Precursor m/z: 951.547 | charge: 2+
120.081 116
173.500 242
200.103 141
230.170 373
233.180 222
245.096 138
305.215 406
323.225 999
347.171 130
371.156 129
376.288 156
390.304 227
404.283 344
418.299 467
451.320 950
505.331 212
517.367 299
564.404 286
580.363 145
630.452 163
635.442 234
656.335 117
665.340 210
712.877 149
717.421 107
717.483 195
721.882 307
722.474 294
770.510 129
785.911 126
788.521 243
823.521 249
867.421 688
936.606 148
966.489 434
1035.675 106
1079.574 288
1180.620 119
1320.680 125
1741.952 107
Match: [TMTpro]-LSSC[Carbamidomethyl]DVLTSAIK[TMTpro] (secure)
Mods: a TMTpro tag on the N-terminus, carbamidomethylation on C4 and a TMTpro tag on K12 | Formula: C70[13C]14H146N16[15N]4O26S | Calculated monoisotopic mass: 1901.0789 Da | Backbone bonds with an ion: 9 of 11 | Observed mass: 1901.079 Da
Peak assignments: whole tag 305.215 | a1 390.304 | b1 418.299 | y1 451.320 | b2 505.331 | y2 564.404 | y3 635.442 | y4 722.474 | y5 823.521 | b5 867.421 | y6 936.606 | b6 966.489 | y7 1035.675 | b7 1079.574 | b8 1180.620 | b10-H2O 1320.680

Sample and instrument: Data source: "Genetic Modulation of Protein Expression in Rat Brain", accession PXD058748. organism=Rattus norvegicus. Experimental condition: material: whole brain. Digested with trypsin. Recorded with HCD fragmentation (instrument: Orbitrap Fusion).